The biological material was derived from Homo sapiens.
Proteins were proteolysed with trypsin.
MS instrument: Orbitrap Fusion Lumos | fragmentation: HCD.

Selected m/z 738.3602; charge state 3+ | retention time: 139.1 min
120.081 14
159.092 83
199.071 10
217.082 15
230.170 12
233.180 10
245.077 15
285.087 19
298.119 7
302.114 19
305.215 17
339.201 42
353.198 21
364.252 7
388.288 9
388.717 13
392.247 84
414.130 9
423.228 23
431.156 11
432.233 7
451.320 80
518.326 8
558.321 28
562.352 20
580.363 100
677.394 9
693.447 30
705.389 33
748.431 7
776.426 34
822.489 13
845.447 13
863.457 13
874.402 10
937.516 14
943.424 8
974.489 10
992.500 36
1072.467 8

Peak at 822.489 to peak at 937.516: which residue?
The distance between the peaks is 115.027, which fits the residue mass of aspartate (D), 115.027.

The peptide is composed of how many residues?
Residues: 13.

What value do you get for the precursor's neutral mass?
By the relation M = (m/z − 1.00728) × 3, M is 2212.059 Da.

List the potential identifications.
1. [TMTpro]-SPS[Phospho]FASEWDEIEK[TMTpro] (confidence 95%)

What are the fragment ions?
y2 at 580.363; b1 at 392.247; immonium W at 159.092; y1 at 451.320; b7-H3PO4 at 992.500; b5-H3PO4 at 776.426; b4-H3PO4 at 705.389; y3 at 693.447; b3-H3PO4 at 558.321; y2-H2O at 562.352; int WD at 302.114; tag ion at 305.215; int SE at 217.082; int DE at 245.077; y5 at 937.516; immonium F at 120.081; y4 at 822.489; b6-H3PO4 at 863.457; int EWD at 431.156; int SE-H2O at 199.071; b5 at 874.402; b6-H2O at 943.424; b7-H2O at 1072.467; a1 at 364.252

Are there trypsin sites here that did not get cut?
Missed sites: 0.

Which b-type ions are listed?
b1 and b5.

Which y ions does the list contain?
y1, y2, y3, y4 and y5.

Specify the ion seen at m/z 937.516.
m/z 937.516 is y5: the last 5 residues (DEIEK), charge 1+.